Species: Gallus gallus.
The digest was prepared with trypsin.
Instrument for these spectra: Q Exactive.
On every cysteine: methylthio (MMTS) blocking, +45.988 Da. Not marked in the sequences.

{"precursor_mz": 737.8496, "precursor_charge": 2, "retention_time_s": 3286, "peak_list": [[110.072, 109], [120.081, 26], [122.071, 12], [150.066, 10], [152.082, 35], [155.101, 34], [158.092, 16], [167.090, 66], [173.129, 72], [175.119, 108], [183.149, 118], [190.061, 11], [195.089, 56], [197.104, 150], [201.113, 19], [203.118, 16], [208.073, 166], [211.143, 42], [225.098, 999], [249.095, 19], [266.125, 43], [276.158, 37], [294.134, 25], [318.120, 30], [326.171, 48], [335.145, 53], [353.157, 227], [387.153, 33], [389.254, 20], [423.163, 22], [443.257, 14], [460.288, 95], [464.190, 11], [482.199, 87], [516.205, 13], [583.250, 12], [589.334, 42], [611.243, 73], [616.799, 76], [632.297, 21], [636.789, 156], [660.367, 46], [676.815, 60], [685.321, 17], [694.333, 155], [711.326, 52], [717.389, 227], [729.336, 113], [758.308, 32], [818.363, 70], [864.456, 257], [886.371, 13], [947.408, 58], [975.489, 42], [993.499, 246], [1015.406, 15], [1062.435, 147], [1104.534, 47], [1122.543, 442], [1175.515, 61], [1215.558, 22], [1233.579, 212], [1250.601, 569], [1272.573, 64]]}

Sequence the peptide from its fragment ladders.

The precursor is at m/z 737.8496, its charge is 2+, and its neutral mass is 1473.685 Da.

y ladder from the C-terminus, baseline water + proton = 19.018:
y1 175.119: +156.101 = R
y3 389.254: +214.135 = tentatively L/I + T, order unknown
y4 460.288: +71.034 = A
y5 589.334: +129.046 = E
y6 660.367: +71.033 = A
y7 717.389: +57.022 = G
y8 864.456: +147.067 = F
y9 993.499: +129.043 = E
y10 1122.543: +129.044 = E
y11 1250.601: +128.058 = Q
From: last y ion; to: whole peptide (MH+); difference: 224.09 = tentatively H + S, order unknown

b series, N-terminal residue first, counted from a proton (1.007):
b2 225.098: +224.091 = tentatively H + S, order unknown
b3 353.157: +128.059 = Q
b4 482.199: +129.042 = E
b5 611.243: +129.044 = E
b6 758.308: +147.065 = F
b? 886.371: +128.063 = tentatively Q, or A + G, order unknown
b? 1015.406: +129.035 = E

The steps fix (224.091 Da)QEEFGAEA(214.135 Da)R, where a mass stands for residues that they leave open.

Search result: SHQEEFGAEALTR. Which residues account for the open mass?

224.091 Da is SH, whose residues add up to 224.091.
214.135 Da is LT, whose residues add up to 214.132.
Whole peptide: calculated 1473.685 Da, measured 1473.685.

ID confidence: very strong, 99%
Identified fragments: 110.072 -> Imm-H | 120.081 -> Imm-F | 158.092 -> y1-NH3 | 175.119 -> y1 | 197.104 -> a2 | 225.098 -> b2 | 266.125 -> int HQ | 335.145 -> b3-H2O | 353.157 -> b3 | 387.153 -> int QEE | 389.254 -> y3 | 443.257 -> y4-NH3 | 460.288 -> y4 | 464.190 -> b4-H2O | 482.199 -> b4 | 583.250 -> a5 | 589.334 -> y5 | 611.243 -> b5 | 616.799 -> y11-H2O++ | 660.367 -> y6 | 694.333 -> y12++ | 717.389 -> y7 | 729.336 -> parent-NH3++ | 758.308 -> b6 | 864.456 -> y8 | 886.371 -> b8 | 975.489 -> y9-H2O | 993.499 -> y9 | 1015.406 -> b9 | 1104.534 -> y10-H2O | 1122.543 -> y10 | 1233.579 -> y11-NH3 | 1250.601 -> y11